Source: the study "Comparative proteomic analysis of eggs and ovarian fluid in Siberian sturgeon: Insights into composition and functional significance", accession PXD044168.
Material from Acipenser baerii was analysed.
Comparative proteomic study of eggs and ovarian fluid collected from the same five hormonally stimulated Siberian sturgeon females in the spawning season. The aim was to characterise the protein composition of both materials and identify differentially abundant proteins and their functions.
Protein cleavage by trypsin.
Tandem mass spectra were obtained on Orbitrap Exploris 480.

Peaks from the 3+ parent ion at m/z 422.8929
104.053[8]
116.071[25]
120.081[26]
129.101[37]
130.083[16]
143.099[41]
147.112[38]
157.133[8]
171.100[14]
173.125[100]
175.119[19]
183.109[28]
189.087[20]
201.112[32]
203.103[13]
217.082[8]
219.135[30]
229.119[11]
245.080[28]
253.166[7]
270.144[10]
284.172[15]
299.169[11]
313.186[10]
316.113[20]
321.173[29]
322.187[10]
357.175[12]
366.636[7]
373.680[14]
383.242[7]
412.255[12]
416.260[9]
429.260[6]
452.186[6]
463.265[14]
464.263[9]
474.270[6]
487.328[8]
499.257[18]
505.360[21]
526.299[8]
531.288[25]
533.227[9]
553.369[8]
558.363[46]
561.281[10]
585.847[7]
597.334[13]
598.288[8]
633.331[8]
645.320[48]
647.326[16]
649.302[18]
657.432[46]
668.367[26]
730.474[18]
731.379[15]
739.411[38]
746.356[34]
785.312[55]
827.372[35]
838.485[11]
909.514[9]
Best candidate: LDEAVAAAHLEK, 0.90
Elemental formula: C55H91N15O19; Calculated mass: 1265.6616 Da; Explained intensity: 16%; Cleavages seen: 8 of 11; Measured neutral mass: 1265.657 Da; Order not fixed by the main ion series: L1-D2, H9-E11
Fragment annotation: 739.411: y7, 147.112: y1, 129.101: y1-18, 668.367: y6, 597.334: y5, 299.169: y5^2, 229.119: b2, 838.485: y8, 909.514: y9, 526.299: y4